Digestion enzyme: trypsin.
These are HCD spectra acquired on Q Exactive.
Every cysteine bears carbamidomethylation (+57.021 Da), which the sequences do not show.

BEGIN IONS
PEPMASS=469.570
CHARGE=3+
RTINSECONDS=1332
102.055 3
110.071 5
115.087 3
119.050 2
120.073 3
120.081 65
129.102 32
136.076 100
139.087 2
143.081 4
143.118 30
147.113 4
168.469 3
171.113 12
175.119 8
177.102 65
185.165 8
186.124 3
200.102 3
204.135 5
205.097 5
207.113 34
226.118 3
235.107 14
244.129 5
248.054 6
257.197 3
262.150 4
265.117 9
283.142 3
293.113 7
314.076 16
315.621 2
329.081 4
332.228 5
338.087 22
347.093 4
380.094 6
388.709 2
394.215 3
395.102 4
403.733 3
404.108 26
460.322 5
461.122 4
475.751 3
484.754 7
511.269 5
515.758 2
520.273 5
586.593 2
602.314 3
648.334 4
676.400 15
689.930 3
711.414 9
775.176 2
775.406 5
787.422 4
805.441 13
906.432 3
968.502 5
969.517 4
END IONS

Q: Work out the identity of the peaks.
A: 147.11 = y1 | 204.14 = y2 | 332.23 = y3 | 460.32 = y4 | 676.40 = y6 | 805.44 = y7 | 968.50 = y8 | 484.75 = y8^2+ | 520.27 = y9^2+ | 205.10 = b2 | 129.10 = y1-H2O | 186.12 = y2-H2O | 787.42 = y7-H2O | 394.22 = y7-H2O^2+ | 475.75 = y8-H2O^2+ | 511.27 = y9-H2O^2+ | 177.10 = a2 | 207.11 = int. YA-CO | 235.11 = int. YA | 244.13 = int. DK | 257.20 = int. KK | 265.12 = int. YE-CO | 293.11 = int. YE | 102.06 = immonium E | 120.08 = immonium F | 136.08 = immonium Y

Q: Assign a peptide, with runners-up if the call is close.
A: {"GFYAYETDKKGK": "near certain"}

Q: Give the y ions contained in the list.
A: y1, y2, y3, y4, y6, y7, y8 and y9.

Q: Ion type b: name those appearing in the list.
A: b2.

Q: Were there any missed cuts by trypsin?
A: 2 missed, following K9 and K10.